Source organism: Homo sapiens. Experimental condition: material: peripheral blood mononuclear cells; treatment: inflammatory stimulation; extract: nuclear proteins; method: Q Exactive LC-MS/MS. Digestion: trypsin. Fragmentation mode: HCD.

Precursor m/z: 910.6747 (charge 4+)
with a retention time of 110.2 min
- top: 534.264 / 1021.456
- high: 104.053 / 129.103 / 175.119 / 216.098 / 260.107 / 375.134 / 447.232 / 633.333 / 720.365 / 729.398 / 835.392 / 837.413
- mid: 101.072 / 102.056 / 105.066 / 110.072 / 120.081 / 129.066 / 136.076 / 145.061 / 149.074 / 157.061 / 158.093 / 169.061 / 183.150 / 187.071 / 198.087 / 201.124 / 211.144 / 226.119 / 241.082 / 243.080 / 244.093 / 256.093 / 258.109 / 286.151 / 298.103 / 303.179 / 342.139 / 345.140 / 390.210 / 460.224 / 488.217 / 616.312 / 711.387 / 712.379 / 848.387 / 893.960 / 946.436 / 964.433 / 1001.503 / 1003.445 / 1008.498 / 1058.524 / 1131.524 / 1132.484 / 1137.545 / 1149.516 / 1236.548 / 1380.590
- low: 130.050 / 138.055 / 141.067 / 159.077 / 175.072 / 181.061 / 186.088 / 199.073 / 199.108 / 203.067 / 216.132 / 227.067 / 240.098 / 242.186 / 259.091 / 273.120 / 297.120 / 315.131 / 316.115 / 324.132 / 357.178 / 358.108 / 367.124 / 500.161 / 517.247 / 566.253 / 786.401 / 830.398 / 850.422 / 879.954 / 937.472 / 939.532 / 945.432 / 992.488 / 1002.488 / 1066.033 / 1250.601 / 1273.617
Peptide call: MQDIKLPLSKGTMDDISQEEGSSQGEDSVSGSQR (99%)
Modified residues: none | Formula: C146H243N43O61S2 | Calculated monoisotopic mass: 3638.6676 Da | Error: +0.6 ppm | Backbone bonds with an ion: 24 of 33 | From protein: Structural maintenance of chromosomes protein 1A (SMC1A, Q14683)
Fragment ions:
y5 534.26
y10 1021.46
y8 835.39
y7 720.37
b3 375.13
y4 447.23
b6 729.40
internal SQ 216.10
y6 633.33
imm. M 104.05
y1 175.12
b2 260.11
b15 2+ 837.41
imm. E 102.06
imm. Q 101.07
b4 488.22
y9 964.43
internal EE-H2O 241.08
a4 460.22
y11-NH3 1132.48
internal QD 244.09
b6-H2O 711.39
y12 1236.55
y10-H2O 1003.45
y3 390.21
b16 2+ 893.96
internal EG 187.07
internal SQ-H2O 198.09
internal LS 201.12
b5 616.31
internal EEG-H2O 298.10
internal QE 258.11
internal GS 145.06
y11 1149.52
y2 303.18
internal EG-H2O 169.06
internal SS-H2O 157.06
b2-NH3 243.08
internal LP-CO 183.15
internal SQE 345.14
y14 1380.59
internal LP 211.14
y2-NH3 286.15
b18 2+ 1001.50
y1-NH3 158.09
b19 2+ 1066.03
b8 939.53
internal GT 159.08
y11-H2O 2+ 566.25
internal SS 175.07
internal QDI 357.18
internal EE 259.09
internal GT-H2O 141.07
b3-NH3 358.11
internal IK 242.19
internal DS 203.07
internal QG 186.09
internal QGE-H2O 297.12
internal EEG 316.12
internal SQG 273.12
internal QE-H2O 240.10
b17 2+ 937.47
internal QGE 315.13